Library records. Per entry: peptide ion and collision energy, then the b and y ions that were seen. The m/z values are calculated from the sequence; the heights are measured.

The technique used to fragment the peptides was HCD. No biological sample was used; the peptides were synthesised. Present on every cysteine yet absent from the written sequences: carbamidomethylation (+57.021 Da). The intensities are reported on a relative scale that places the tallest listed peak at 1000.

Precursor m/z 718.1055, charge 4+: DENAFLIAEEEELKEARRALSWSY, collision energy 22
(182.08 78) (y1)
(245.08 343) (b2)
(359.12 119) (b3)
(430.16 153) (b4)
(455.19 104) (y3)
(555.30 31) (y9²⁺)
(577.23 25) (b5)
(727.37 254) (y18³⁺)
(765.07 386) (y19³⁺)
(814.09 681) (y20³⁺)
(837.77 355) (y21³⁺)
(875.78 1000) (y22³⁺)
(998.49 34) (y16²⁺)
(1034.01 47) (y17²⁺)
(1090.55 58) (y18²⁺)

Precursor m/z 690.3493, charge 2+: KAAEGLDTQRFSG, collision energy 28
(200.14 269) (b2)
(271.18 150) (b3)
(400.22 184) (b4)
(535.78 201) (b10²⁺)
(570.32 113) (b6)
(590.78 99) (y11²⁺)
(594.30 85) (y5)
(609.32 125) (b11²⁺)
(652.83 280) (b12²⁺)
(685.35 333) (b7)
(695.35 704) (y6)
(810.37 566) (y7)
(914.46 94) (b9)
(923.46 228) (y8)
(980.48 1000) (y9)
(1109.52 582) (y10)
(1180.56 909) (y11)
(1251.60 708) (y12)

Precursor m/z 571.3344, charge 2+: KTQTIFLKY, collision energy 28
(182.08 144) (y1)
(230.15 52) (b2)
(286.67 4) (b5²⁺)
(310.18 546) (y2)
(358.21 41) (b3)
(360.21 18) (b6²⁺)
(416.75 6) (b7²⁺)
(423.26 97) (y3)
(459.26 45) (b4)
(480.80 56) (b8²⁺)
(507.29 9) (y8²⁺)
(570.33 141) (y4)
(572.34 227) (b5)
(683.41 45) (y5)
(719.41 367) (b6)
(784.46 82) (y6)
(832.49 1000) (b7)
(912.52 118) (y7)
(960.59 84) (b8)
(1013.57 273) (y8)

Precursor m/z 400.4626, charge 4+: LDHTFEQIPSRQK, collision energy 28
(147.11 63) (y1)
(205.79 7) (y5³⁺)
(234.12 6) (b4²⁺)
(307.65 7) (b5²⁺)
(308.18 538) (y5²⁺)
(364.72 84) (y6²⁺)
(366.18 45) (b3)
(372.17 50) (b6²⁺)
(428.75 40) (y7²⁺)
(431.27 13) (y3)
(436.20 39) (b7²⁺)
(457.58 23) (y11³⁺)
(467.22 53) (b4)
(493.27 45) (y8²⁺)
(495.92 151) (y12³⁺)
(518.30 123) (y4)
(566.81 29) (y9²⁺)
(614.29 43) (b5)
(615.36 1000) (y5)
(617.33 78) (y10²⁺)
(728.44 50) (y6)
(743.34 62) (b6)
(871.39 70) (b7)

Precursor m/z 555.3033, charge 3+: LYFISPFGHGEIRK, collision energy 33
(147.11 154) (y1)
(277.15 398) (b2)
(370.21 45) (y6²⁺)
(398.72 70) (y7²⁺)
(416.30 94) (y3)
(424.22 77) (b3)
(472.26 138) (y8²⁺)
(520.79 836) (y9²⁺)
(564.30 1000) (y10²⁺)
(602.36 139) (y5)
(620.84 289) (y11²⁺)
(694.38 605) (y12²⁺)
(739.42 97) (y6)
(775.91 125) (y13²⁺)
(796.44 149) (y7)
(943.51 95) (y8)
(1040.56 181) (y9)
(1127.60 130) (y10)

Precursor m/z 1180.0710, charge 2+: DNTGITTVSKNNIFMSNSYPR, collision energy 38
(175.12 722) (y1)
(230.08 541) (b2)
(272.17 876) (y2)
(331.12 365) (b3)
(388.15 807) (b4)
(501.23 354) (b5)
(522.27 269) (y4)
(723.34 618) (y6)
(854.38 582) (y7)
(1001.45 1000) (y8)
(1114.54 225) (y9)
(1228.58 556) (y10)
(1342.62 459) (y11)
(1470.72 470) (y12)

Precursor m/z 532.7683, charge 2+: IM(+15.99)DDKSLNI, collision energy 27
(132.10 247) (y1)
(246.14 389) (y2)
(261.13 389) (b2)
(353.66 5) (b6²⁺)
(359.23 12) (y3)
(376.15 75) (b3)
(410.20 33) (b7²⁺)
(446.26 21) (y4)
(467.22 314) (b8²⁺)
(476.23 374) (y8²⁺)
(491.18 96) (b4)
(574.36 52) (y5)
(619.28 68) (b5)
(689.38 115) (y6)
(706.31 177) (b6)
(804.41 1000) (y7)
(819.39 339) (b7)
(933.43 284) (b8)
(951.45 646) (y8)

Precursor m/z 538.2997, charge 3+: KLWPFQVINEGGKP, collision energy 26
(116.07 635) (y1)
(242.19 78) (b2)
(301.15 89) (y6²⁺)
(301.19 73) (y3)
(336.70 65) (b5²⁺)
(357.69 163) (y7²⁺)
(358.21 260) (y4)
(400.73 504) (b6²⁺)
(428.27 434) (b3)
(450.26 242) (b7²⁺)
(487.25 172) (y5)
(525.32 242) (b4)
(593.32 231) (y11²⁺)
(601.29 1000) (y6)
(672.39 366) (b5)
(686.36 115) (y12²⁺)
(714.38 534) (y7)
(800.45 698) (b6)
(813.45 473) (y8)
(899.51 818) (b7)
(1012.60 76) (b8)

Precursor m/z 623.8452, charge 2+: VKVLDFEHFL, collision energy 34
(132.10 31) (y1)
(228.17 1000) (b2)
(279.17 317) (y2)
(327.24 571) (b3)
(404.19 3) (y6²⁺)
(416.23 861) (y3)
(416.23 861) (b7²⁺)
(440.32 62) (b4)
(484.76 149) (b8²⁺)
(545.27 114) (y4)
(555.35 48) (b5)
(558.30 24) (b9²⁺)
(574.31 216) (y9²⁺)
(692.34 180) (y5)
(702.42 17) (b6)
(807.37 259) (y6)
(831.46 87) (b7)
(920.45 412) (y7)
(968.52 102) (b8)
(1019.52 533) (y8)
(1147.61 35) (y9)

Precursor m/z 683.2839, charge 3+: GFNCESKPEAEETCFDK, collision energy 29
(147.11 137) (y1)
(205.10 370) (b2)
(262.14 111) (y2)
(319.14 174) (b3)
(335.65 31) (y5²⁺)
(409.21 119) (y3)
(479.17 36) (b4)
(500.21 110) (y8²⁺)
(569.24 189) (y4)
(613.26 382) (y10²⁺)
(670.29 322) (y5)
(677.30 229) (y11²⁺)
(720.82 285) (y12²⁺)
(785.34 339) (y13²⁺)
(799.33 323) (y6)
(865.36 561) (y14²⁺)
(922.38 644) (y15²⁺)
(928.37 243) (y7)
(999.41 286) (y8)
(1128.45 102) (y9)
(1225.50 1000) (y10)
(1440.63 72) (y12)

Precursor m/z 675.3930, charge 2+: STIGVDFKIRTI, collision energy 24
(132.10 141) (y1)
(359.19 232) (b4)
(389.25 213) (y3)
(389.25 213) (y6²⁺)
(458.26 214) (b5)
(502.33 184) (y4)
(524.81 523) (y9²⁺)
(559.32 209) (b10²⁺)
(573.29 224) (b6)
(581.35 1000) (y10²⁺)
(609.85 353) (b11²⁺)
(777.50 423) (y6)
(892.53 864) (y7)
(961.54 228) (b9)
(1048.61 619) (y9)
(1161.70 240) (y10)

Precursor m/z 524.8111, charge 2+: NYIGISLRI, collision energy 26
(132.10 23) (y1)
(278.11 394) (b2)
(288.20 13) (y2)
(386.26 19) (y7²⁺)
(391.20 271) (b3)
(401.29 27) (y3)
(448.22 47) (b4)
(459.26 10) (b8²⁺)
(488.32 154) (y4)
(601.40 68) (y5)
(658.42 1000) (y6)
(771.51 738) (y7)

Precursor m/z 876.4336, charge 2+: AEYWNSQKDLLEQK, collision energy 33
(147.11 539) (y1)
(201.09 1000) (b2)
(275.17 440) (y2)
(364.15 726) (b3)
(404.21 342) (y3)
(517.30 363) (y4)
(550.23 198) (b4)
(561.75 74) (b9²⁺)
(601.82 146) (y10²⁺)
(630.38 316) (y5)
(664.27 74) (b5)
(694.86 251) (y11²⁺)
(745.41 403) (y6)
(751.30 88) (b6)
(776.39 277) (y12²⁺)
(873.50 327) (y7)
(1001.56 124) (y8)
(1088.59 445) (y9)
(1122.49 332) (b9)
(1202.64 579) (y10)
(1235.57 295) (b10)
(1388.72 153) (y11)